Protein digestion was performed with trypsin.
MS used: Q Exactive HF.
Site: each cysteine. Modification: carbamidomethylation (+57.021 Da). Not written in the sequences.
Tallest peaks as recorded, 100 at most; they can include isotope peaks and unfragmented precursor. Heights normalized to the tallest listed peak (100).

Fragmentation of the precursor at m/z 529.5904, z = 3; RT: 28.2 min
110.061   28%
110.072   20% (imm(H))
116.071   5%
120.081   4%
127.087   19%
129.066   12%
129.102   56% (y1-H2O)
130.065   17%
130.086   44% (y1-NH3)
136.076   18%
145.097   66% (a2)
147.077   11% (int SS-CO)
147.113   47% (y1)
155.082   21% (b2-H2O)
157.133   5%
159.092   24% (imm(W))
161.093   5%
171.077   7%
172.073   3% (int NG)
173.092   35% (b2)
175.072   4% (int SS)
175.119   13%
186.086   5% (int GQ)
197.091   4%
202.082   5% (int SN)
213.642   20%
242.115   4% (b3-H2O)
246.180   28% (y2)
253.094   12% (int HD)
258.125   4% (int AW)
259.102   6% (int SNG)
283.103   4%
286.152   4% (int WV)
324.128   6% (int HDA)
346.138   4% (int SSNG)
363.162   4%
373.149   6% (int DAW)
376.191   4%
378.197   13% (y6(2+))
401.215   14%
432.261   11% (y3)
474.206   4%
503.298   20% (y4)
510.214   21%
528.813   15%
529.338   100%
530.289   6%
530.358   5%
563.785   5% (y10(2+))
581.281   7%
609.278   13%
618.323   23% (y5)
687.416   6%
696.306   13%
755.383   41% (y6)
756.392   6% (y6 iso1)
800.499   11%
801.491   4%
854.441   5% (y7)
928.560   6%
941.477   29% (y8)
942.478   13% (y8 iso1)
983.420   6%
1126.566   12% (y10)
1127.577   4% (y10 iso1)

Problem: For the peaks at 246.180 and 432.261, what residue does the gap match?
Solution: Difference 186.081, in line with tryptophan (W) (residue mass 186.079).

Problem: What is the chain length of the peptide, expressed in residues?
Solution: A total of 15 residues.

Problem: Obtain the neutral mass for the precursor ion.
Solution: It comes to 1585.749 Da, via (m/z − 1.00728) × 3.

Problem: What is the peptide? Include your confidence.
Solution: ATSSNGQSVHDAWVK
Confidence: secure, 99%

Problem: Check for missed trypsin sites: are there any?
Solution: Missed sites: 0.

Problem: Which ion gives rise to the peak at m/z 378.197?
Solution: For m/z 378.197, the assignment is y6(2+): the last 6 residues (HDAWVK), charge 2+.